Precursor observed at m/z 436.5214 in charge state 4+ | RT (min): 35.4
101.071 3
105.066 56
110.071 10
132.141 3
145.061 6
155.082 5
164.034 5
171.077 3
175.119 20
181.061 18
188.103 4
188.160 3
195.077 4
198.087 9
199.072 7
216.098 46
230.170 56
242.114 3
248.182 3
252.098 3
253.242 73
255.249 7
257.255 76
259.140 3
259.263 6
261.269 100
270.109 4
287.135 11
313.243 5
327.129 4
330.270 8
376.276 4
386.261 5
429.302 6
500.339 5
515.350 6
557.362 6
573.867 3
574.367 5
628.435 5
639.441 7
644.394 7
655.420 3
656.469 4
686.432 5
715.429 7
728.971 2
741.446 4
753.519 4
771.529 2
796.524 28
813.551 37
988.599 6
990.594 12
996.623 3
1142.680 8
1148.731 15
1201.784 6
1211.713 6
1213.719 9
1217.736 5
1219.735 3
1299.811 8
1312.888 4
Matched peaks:
| m/z | ion |
|---|---|
| 101.071 | immonium Q |
| 175.119 | y1 |
| 188.103 | a2 |
| 198.087 | b2-18 |
| 199.072 | b2-17 |
| 216.098 | b2 |
| 230.170 | whole tag |
| 259.140 | a3 |
| 270.109 | b3-17 |
| 287.135 | b3 |
| 500.339 | internal AAK[TMT6plex] |
| 515.350 | y2-17 |
| 557.362 | internal GAAK[TMT6plex] |
| 628.435 | y3-17 |
| 639.441 | internal K[TMT6plex]PAI |
| 728.971 | y10(2+) |
| 796.524 | y5-17 |
| 813.551 | y5 |
| 1312.888 | y8 |
Assignment: SQASGAAK[TMT6plex]PAIK[TMT6plex]R [99%]
Molecular formula: C70[13C]8H137N21[15N]2O21 | Calculated monoisotopic mass: 1742.0568 Da | Mass error: -0.2 ppm | Intensity explained: 33% | Backbone bonds with an ion: 5 of 12 | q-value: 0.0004 | From protein: Uncharacterized protein (MGAL_10B086790, A0A8B6C5U0) | Position in protein: 174-186 | Precursor neutral mass: 1742.056 Da | Order not shown by the fragments: S1-Q2, S4-G5, A6-K8, P9-K12

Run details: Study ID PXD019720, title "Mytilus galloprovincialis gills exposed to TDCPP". Taxonomy: Mytilus galloprovincialis. Experimental condition: run type: fraction series; material: gills; mixed conditions: control, solvent control (acetone) and TDCPP 10 µg/L at 7 and 28 days; extract: high pH reversed-phase peptide fraction; fraction: fraction 7. Proteolytic enzyme: trypsin. Mass spectrometer: LTQ Orbitrap Elite.